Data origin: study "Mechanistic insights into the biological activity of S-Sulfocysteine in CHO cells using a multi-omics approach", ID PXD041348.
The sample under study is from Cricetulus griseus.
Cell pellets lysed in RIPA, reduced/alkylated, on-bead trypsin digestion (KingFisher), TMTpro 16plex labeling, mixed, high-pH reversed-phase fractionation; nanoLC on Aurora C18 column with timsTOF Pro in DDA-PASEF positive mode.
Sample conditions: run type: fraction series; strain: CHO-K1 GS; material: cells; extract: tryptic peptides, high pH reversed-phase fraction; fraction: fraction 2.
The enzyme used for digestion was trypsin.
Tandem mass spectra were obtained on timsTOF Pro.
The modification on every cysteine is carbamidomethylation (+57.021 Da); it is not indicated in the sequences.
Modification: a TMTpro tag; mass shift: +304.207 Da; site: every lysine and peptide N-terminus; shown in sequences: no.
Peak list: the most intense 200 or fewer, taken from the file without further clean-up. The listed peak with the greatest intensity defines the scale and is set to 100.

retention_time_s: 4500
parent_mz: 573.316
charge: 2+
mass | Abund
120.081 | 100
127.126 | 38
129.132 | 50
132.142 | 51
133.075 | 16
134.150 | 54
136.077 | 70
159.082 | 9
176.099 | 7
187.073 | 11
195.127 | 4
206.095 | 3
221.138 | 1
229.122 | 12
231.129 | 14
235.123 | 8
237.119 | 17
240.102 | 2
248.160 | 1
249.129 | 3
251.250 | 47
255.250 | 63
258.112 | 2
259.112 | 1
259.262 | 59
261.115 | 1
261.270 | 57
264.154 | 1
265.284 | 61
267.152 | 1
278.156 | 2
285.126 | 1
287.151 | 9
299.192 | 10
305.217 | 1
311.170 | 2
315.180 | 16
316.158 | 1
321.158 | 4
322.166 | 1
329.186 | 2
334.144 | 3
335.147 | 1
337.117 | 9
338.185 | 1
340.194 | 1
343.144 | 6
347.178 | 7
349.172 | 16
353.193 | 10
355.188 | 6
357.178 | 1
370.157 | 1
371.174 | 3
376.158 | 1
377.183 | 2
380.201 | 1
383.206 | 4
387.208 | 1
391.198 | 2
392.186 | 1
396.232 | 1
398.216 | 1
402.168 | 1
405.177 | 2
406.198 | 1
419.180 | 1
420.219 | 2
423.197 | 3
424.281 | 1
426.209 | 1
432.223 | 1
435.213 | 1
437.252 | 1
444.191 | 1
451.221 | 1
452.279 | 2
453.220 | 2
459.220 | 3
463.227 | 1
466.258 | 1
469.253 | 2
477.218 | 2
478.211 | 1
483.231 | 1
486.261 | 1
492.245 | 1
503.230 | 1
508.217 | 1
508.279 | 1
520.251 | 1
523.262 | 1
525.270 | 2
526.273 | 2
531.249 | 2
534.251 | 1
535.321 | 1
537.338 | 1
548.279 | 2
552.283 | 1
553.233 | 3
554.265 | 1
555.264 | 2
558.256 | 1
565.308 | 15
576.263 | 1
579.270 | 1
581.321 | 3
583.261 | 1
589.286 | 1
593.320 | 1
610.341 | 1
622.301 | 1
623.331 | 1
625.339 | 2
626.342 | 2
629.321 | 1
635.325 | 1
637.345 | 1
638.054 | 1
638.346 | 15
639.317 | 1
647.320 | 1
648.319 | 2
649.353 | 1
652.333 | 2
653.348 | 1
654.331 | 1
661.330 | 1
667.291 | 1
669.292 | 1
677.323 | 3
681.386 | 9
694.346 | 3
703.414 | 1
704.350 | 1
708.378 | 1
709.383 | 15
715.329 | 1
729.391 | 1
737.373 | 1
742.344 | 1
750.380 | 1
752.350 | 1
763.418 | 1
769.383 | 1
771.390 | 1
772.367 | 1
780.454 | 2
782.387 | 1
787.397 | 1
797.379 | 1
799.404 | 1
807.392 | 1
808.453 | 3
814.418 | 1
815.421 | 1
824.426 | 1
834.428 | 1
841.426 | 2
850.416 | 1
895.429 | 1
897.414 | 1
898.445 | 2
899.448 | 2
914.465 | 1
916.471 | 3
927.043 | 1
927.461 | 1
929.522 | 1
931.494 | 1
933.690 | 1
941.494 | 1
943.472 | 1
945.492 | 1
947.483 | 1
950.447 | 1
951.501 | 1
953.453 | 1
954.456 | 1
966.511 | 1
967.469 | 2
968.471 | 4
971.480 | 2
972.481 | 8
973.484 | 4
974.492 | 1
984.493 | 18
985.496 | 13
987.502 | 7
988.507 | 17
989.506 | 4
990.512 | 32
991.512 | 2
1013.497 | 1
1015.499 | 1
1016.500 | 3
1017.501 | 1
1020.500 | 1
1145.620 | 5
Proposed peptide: FEGAVYR (0.98)
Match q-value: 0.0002 | Observed mass: 1144.617 Da
Assignments:
ion	m/z
immonium F	120.081
reporter	127.126
reporter	129.132
reporter	132.142
reporter	134.150
immonium Y	136.077
y2-NH3	321.158
y2	338.185
internal-EGAV	357.178
internal-GAVY	391.198
y3-NH3	420.219
a1	424.281
y3	437.252
b1	452.279
y4	508.279
y5-NH3	548.279
y5	565.308
b2	581.321
a3	610.341
b3	638.346
y6-NH3	677.323
a4	681.386
y6	694.346
b4	709.383
a5	780.454
b5	808.453
p	1145.620